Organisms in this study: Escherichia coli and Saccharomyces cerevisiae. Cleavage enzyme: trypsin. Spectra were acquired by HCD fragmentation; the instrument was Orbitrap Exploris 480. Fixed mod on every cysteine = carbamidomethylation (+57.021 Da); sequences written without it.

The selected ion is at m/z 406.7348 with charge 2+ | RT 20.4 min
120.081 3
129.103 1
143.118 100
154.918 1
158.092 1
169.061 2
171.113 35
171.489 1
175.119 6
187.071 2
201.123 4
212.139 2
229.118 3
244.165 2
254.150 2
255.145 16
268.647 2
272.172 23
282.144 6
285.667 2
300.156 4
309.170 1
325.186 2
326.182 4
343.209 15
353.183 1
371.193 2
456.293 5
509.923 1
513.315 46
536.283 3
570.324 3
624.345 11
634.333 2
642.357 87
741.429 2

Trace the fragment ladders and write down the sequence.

With a charge of 2+, the precursor at m/z 406.7348 amounts to 811.455 Da as a neutral molecule.

The y-ion series, read from the C-terminus, with a start of 19.018 (water plus a proton):
y1 175.119: +156.101 = R
y2 272.172: +97.053 = P
y3 343.209: +71.037 = A
y4 456.293: +113.084 = L/I
y5 513.315: +57.022 = G
y6 642.357: +129.042 = E
y7 741.429: +99.072 = V
MH+ minus the last y ion: 71.03 = A

b series, read from the N-terminus, beginning at a proton (1.007):
b2 171.113: +170.106 = possibly A + V, or G + L/I
b3 300.156: +129.043 = E

The matching peptide is AVEGLAPR; 811.455 Da is its calculated mass. Note that the steps do not separate L from I.

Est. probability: 0.99
Fragment assignments: 143.118 -> a2; 642.357 -> y6; 513.315 -> y5; 171.113 -> b2; 272.172 -> y2; 255.145 -> y2-NH3; 343.209 -> y3; 624.345 -> y6-H2O; 282.144 -> b3-H2O; 175.119 -> y1; 456.293 -> y4; 326.182 -> y3-NH3; 201.123 -> internal VE-CO; 300.156 -> b3; 229.118 -> internal VE; 741.429 -> y7; 187.071 -> internal EG; 169.061 -> internal EG-H2O; 371.193 -> internal EGLA; 158.092 -> y1-NH3